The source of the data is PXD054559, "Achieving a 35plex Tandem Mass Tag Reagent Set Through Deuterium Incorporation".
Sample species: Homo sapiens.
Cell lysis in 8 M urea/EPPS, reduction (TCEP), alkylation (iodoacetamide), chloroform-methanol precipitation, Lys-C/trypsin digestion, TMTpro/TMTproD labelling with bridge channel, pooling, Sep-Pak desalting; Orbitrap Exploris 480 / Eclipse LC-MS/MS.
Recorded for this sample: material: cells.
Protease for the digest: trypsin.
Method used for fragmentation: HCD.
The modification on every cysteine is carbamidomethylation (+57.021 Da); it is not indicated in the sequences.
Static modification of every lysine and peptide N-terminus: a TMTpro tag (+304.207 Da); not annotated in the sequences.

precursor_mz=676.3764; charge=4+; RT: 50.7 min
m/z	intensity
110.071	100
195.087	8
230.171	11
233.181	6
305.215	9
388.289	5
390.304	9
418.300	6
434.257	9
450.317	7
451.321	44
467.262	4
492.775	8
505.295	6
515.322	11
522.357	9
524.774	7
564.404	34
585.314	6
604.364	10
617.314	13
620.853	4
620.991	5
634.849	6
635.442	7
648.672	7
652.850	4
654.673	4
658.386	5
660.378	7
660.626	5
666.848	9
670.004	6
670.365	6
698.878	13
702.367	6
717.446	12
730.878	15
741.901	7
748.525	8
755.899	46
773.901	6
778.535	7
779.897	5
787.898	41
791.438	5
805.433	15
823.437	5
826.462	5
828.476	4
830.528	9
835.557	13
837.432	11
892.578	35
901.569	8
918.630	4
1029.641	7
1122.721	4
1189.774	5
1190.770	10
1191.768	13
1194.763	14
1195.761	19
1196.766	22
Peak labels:
451.321: y1
564.404: y2
778.535: y4
835.557: y5
892.578: y6
1029.641: y7
515.322: y7++
418.300: b1
467.262: b5++
524.774: b6++
617.314: b8++
666.848: b9++
702.367: b10++
730.878: b11++
787.898: b12++
837.432: b13++
390.304: a1
660.378: p-CH4SO++++
195.087: int. HG
110.071: Imm-H
305.215: tag ion
660.626: p-CH4SO++++ iso1
Peptide call: IM(+15.99)RPDDANVAGNVHGGTILK, high
PTMs: oxidation on M2 | Chemical formula: C104[13C]14H198N30[15N]4O35S | Theoretical neutral mass: 2701.4831 Da | Precursor mass error: -2.4 ppm | Matched intensity: 52% | Bond coverage: 14 of 19 | From protein: Cytosolic acyl coenzyme A thioester hydrolase (ACOT7, O00154) | Location: 59-78 | Protein's organism: Homo sapiens | Measured neutral mass: 2701.476 Da | Order not fixed by the main ion series: M2-D5, A7-N8, T17-I18